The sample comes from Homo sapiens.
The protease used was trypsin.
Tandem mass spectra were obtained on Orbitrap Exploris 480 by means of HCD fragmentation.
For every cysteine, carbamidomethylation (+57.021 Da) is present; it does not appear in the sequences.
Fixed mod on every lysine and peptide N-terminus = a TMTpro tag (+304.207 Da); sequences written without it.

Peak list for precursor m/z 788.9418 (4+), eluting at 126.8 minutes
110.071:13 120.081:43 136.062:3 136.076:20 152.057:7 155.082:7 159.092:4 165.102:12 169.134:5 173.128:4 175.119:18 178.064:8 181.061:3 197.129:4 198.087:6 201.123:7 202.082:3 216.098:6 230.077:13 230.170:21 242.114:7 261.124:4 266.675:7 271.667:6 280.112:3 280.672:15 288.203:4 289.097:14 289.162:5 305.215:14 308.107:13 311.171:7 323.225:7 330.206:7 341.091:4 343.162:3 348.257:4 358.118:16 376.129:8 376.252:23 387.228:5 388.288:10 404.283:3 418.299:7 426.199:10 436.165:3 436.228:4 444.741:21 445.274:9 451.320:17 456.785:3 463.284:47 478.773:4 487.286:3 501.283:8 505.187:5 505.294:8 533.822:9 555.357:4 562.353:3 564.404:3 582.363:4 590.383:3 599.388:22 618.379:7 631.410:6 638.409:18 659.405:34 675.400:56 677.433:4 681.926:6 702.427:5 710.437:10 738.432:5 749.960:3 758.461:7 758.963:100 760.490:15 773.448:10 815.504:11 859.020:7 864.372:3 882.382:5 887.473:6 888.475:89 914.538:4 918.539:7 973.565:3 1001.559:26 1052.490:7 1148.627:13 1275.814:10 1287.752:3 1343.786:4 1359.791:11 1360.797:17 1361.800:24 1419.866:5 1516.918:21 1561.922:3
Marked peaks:
y1 175.119
y2 288.203
y5 599.388
y8 1275.814
y8^2 638.409
y9^2 681.926
y10 1419.866
y10^2 710.437
y11 1516.918
y11^2 758.963
y12^2 815.504
y13^2 859.020
b1 376.252
b2 463.284
b4 659.405
b5 773.448
b6 888.475
b7 1001.559
b8 1148.627
y5-NH3 582.363
y11-H2O^2 749.960
y14-NH3^2 914.538
b2-H2O 445.274
a1 348.257
a4 631.410
a7 973.565
int(PG) 155.082
int(PV-CO) 169.134
int(SL-CO) 173.128
int(PV) 197.129
int(QS-H2O) 198.087
int(SL) 201.123
int(ND-CO) 202.082
int(QS) 216.098
int(ND) 230.077
int(PGS) 242.114
int(FC-CO) 280.112
int(CQ) 289.097
int(FC) 308.107
int(PVN) 311.171
int(NDI) 343.162
int(CQS-H2O) 358.118
int(CQS) 376.129
int(PVND) 426.199
int(FCQ) 436.165
int(PFK) 677.433
int(PGSPFK) 918.539
Imm-F 120.081
cleaved tag 305.215
Best candidate: ASPVNDIFCQSLPGSPFKPLTLR
Posterior probability: 0.99
Formula: C131[13C]14H232N32[15N]4O39S; Calculated monoisotopic mass: 3151.7349 Da; Precursor error: +1.0 ppm; Explained intensity: 62%; Bonds covered: 16 of 22; Protein: Endoplasmic reticulum lectin 1 (ERLEC1, Q96DZ1); Protein positions: 253-275; Taxon: Homo sapiens